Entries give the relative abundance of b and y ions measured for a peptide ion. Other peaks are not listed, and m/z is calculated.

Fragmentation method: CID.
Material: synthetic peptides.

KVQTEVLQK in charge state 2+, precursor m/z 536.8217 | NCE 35
(228.171,13) "b2",(229.142,2) "b4(2+)",(275.171,13) "y2",(343.198,2) "b6(2+)",(356.229,8) "b3",(359.211,1) "y6(2+)",(388.255,24) "y3",(399.740,2) "b7(2+)",(423.240,4) "y7(2+)",(457.277,4) "b4"
(463.769,6) "b8(2+)",(472.774,11) "y8(2+)",(487.324,35) "y4",(586.320,16) "b5",(616.366,14) "y5",(685.388,39) "b6",(717.414,58) "y6",(798.472,49) "b7",(845.473,100) "y7",(926.531,41) "b8"
(944.541,99) "y8"

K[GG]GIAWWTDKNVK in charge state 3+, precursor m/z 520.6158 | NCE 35
(147.113,3) "y1",(180.616,2) "y3(2+)",(207.129,1) "b3(2+)",(244.663,30) "y4(2+)",(246.181,7) "y2",(300.167,13) "b2",(302.177,5) "y5(2+)",(335.687,8) "b5(2+)",(352.701,40) "y6(2+)",(360.224,19) "y3"
(413.251,35) "b3",(428.727,29) "b6(2+)",(445.740,61) "y7(2+)",(479.251,14) "b7(2+)",(484.288,40) "b4",(488.319,44) "y4",(536.764,11) "b8(2+)",(538.780,28) "y8(2+)",(574.298,79) "y9(2+)",(600.812,12) "b9(2+)"
(603.346,47) "y5",(630.840,56) "y10(2+)",(657.833,32) "b10(2+)",(659.351,89) "y11(2+)",(670.367,85) "b5",(704.394,100) "y6",(707.367,75) "b11(2+)",(856.446,18) "b6",(890.473,17) "y7",(957.494,4) "b7"
(1072.521,7) "b8",(1076.552,2) "y8"

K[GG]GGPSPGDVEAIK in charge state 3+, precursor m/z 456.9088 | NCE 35
(147.113,2) "y1",(227.624,2) "b4(2+)",(260.197,3) "y2",(271.140,5) "b5(2+)",(280.176,3) "y5(2+)",(300.167,2) "b2",(319.666,7) "b6(2+)",(331.234,4) "y3",(337.690,6) "y6(2+)",(348.177,17) "b7(2+)"
(357.188,2) "b3",(366.200,2) "y7(2+)",(405.691,17) "b8(2+)",(414.727,100) "y8(2+)",(460.277,1) "y4",(506.769,4) "y10(2+)",(519.746,5) "b10(2+)",(535.280,1) "y11(2+)",(541.273,52) "b5",(555.265,8) "b11(2+)"
(559.345,10) "y5",(563.791,3) "y12(2+)",(611.807,10) "b12(2+)",(674.372,10) "y6",(695.347,1) "b7",(731.393,19) "y7",(810.374,3) "b8",(828.446,5) "y8"